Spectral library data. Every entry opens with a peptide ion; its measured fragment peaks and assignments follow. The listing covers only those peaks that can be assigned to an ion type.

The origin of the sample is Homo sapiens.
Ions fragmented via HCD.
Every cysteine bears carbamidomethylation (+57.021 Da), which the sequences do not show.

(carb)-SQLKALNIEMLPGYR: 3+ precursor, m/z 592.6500
492.260 ... 1000 y4
736.386 ... 418 y6
246.634 ... 240 y4²⁺
865.428 ... 193 y7
605.346 ... 180 y5
1040.568 ... 129 b9
798.440 ... 125 b7
780.430 ... 102 b7-H2O
520.788 ... 89 b9²⁺
215.140 ... 71 internal IE-CO
1022.558 ... 67 b9-H2O
666.388 ... 63 b6-H2O
893.518 ... 62 b8-H2O
1171.615 ... 61 b10
911.528 ... 58 b8
243.136 ... 57 internal IE
1153.604 ... 53 b10-H2O
395.206 ... 48 y3
136.077 ... 45 imm(Y)
475.232 ... 36 y4-NH3
511.783 ... 35 b9-H2O²⁺
175.120 ... 32 y1
217.138 ... 29 internal ML-CO
303.177 ... 28 y5²⁺
553.299 ... 28 b5-H2O
447.266 ... 26 b8-H2O²⁺
225.124 ... 25 internal IE-H2O
586.310 ... 24 b10²⁺
357.178 ... 23 internal NIE
228.136 ... 23 internal LN
684.397 ... 22 b6
847.420 ... 19 y7-H2O
456.267 ... 19 b8²⁺
399.725 ... 17 b7²⁺
978.517 ... 17 y8
245.133 ... 16 internal ML
261.092 ... 16 internal EM
390.719 ... 14 b7-H2O²⁺
374.177 ... 14 internal IEM
1284.691 ... 14 b11
Match confidence: 0.90

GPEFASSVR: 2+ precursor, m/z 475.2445
666.364 ... 1000 y6
519.294 ... 796 y5
795.407 ... 634 y7
155.083 ... 530 b2
448.256 ... 482 y4
127.088 ... 458 a2
284.127 ... 320 b3
777.399 ... 210 y7-H2O
175.120 ... 145 y1
446.735 ... 142 y8²⁺
256.131 ... 117 a3
227.105 ... 111 internal PE
120.082 ... 70 imm(F)
466.235 ... 53 parent-H2O²⁺
361.223 ... 47 y3
277.121 ... 43 internal EF
266.116 ... 41 b3-H2O
374.174 ... 40 internal PEF
257.163 ... 39 y2-NH3
199.110 ... 39 internal PE-CO
274.190 ... 36 y2
649.338 ... 21 y6-NH3
501.281 ... 19 y5-H2O
159.078 ... 15 internal AS
648.351 ... 15 y6-H2O
249.125 ... 14 internal EF-CO
158.094 ... 14 y1-NH3
Match confidence: 0.99

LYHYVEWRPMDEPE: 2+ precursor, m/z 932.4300
245.115 ... 1000 y2
414.217 ... 942 b3
794.354 ... 403 y12²⁺
110.072 ... 357 imm(H)
676.350 ... 347 b5
577.283 ... 325 b4
301.133 ... 236 internal YH
1059.454 ... 229 y8
805.400 ... 219 b6
1287.572 ... 208 y10
1450.635 ... 198 y11
1188.504 ... 190 y9
717.286 ... 172 y6
1147.597 ... 151 b8
873.384 ... 141 y7
810.877 ... 125 b12²⁺ 13C
396.206 ... 107 b3-H2O
473.173 ... 101 internal PMDE
549.286 ... 94 a4
374.157 ... 93 y3
273.135 ... 92 internal YH-CO
136.077 ... 91 imm(Y)
249.161 ... 88 a2
356.146 ... 87 y3-H2O
810.370 ... 81 b12²⁺
1619.762 ... 47 b12
148.062 ... 46 y1
991.482 ... 43 b7
400.200 ... 42 internal HYV
277.156 ... 37 b2
1490.722 ... 34 b11
923.913 ... 33 parent-NH3²⁺
648.355 ... 25 a5
159.093 ... 15 imm(W)
Match confidence: 0.99